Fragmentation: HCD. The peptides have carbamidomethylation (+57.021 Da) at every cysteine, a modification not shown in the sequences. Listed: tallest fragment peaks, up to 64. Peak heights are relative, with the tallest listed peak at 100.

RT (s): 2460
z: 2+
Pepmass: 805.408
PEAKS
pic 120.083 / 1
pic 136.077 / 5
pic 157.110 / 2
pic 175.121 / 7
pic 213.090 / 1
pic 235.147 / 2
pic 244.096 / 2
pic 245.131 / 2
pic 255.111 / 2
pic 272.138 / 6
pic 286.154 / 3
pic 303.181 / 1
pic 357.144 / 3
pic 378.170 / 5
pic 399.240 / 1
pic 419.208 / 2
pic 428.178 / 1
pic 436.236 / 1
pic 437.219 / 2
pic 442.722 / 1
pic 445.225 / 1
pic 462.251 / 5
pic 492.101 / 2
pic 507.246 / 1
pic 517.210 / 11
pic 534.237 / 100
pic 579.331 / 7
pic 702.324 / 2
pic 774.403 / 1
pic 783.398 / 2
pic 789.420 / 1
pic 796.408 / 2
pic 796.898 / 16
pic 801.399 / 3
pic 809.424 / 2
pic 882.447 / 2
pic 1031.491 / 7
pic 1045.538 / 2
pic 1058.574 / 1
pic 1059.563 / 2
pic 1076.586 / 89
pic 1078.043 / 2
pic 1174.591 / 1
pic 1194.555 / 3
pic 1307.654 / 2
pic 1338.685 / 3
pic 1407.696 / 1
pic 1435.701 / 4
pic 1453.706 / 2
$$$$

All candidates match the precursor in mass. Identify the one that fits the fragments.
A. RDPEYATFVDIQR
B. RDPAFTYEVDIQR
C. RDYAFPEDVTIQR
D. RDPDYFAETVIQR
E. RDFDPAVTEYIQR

E, RDFDPAVTEYIQR.

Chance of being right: 99%
Matched peaks:
immonium F 120.083
immonium Y 136.077
y1-H2O 157.110
y1 175.121
int DP 213.090
b2-NH3 255.111
b2 272.138
y2-NH3 286.154
y2 303.181
y3-NH3 399.240
b3 419.208
b8-H2O^2 442.722
b9-H2O^2 507.246
b4-NH3 517.210
b4 534.237
y4 579.331
b6 702.324
precursor-H2O^2 796.408
precursor-NH3^2 796.898
b7 801.399
y6 809.424
b9 1031.491
y9-H2O 1058.574
y9-NH3 1059.563
y9 1076.586
y10-NH3 1174.591
b10 1194.555
y11 1338.685
b12 1435.701
y12 1453.706